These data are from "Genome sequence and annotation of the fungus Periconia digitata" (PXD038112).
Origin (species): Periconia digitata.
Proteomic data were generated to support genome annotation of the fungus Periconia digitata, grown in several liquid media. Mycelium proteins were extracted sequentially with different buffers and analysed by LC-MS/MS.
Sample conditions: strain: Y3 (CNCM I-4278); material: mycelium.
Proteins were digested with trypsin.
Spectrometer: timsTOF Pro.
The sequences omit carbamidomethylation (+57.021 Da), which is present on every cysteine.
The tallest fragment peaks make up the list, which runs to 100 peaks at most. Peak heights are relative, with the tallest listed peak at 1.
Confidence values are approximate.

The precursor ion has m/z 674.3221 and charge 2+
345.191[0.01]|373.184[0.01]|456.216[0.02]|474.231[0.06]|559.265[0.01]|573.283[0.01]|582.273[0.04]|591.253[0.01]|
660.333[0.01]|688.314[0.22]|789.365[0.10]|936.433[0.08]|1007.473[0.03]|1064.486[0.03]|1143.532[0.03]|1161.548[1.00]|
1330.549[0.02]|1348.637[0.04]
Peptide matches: {"SVPGAFTPGCQAR": "confident"}
Modified residues: only the fixed ones; Molecular formula: C57H90N18O18S; Calculated mass: 1346.6401 Da; Error: -7.8 ppm; Matched intensity: 91%; From protein: Thioredoxin peroxidase (PDIGIT_LOCUS1336, A0A9W4XE21); Position in protein: 50-62; Taxon: Periconia digitata; Termini: one end was not made by the enzyme; Order not shown by the fragments: S1-V2, P8-R13
Assignments: 373.18 (int(PGAF)) | 474.23 (int(PGAFT)) | 660.33 (b7) | 688.31 (y6) | 789.37 (y7) | 936.43 (y8) | 1007.47 (y9) | 1064.49 (y10) | 1143.53 (y11-H2O) | 1161.55 (y11)